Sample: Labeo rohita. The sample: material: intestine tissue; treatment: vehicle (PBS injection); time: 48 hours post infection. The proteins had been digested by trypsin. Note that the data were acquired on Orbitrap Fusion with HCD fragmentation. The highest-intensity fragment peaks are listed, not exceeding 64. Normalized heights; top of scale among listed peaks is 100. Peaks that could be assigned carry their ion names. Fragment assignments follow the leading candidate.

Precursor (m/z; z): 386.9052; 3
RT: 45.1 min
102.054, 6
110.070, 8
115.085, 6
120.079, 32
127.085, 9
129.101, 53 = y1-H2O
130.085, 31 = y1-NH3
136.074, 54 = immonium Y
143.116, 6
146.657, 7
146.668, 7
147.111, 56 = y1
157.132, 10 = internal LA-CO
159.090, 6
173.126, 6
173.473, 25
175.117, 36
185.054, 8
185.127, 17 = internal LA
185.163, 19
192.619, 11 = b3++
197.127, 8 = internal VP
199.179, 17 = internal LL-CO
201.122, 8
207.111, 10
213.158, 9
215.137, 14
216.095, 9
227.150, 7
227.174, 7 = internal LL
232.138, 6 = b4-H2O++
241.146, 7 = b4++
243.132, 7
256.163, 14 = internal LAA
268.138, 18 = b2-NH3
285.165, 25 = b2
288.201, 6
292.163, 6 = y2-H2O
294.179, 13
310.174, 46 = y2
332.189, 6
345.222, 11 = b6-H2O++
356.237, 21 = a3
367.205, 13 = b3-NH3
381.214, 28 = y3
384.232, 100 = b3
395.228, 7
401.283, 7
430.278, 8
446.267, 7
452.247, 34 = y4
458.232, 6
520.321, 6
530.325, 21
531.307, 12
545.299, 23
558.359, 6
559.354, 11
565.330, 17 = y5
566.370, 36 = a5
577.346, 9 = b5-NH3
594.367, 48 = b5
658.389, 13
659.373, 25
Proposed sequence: QRVPLLAAYK
Match probability: 99%
Elemental formula: C54H91N15O13 | Precursor error: +1.5 ppm | Bond coverage: 8 of 9 | Observed mass: 1157.694 Da | Order not fixed by the main ion series: Q1-R2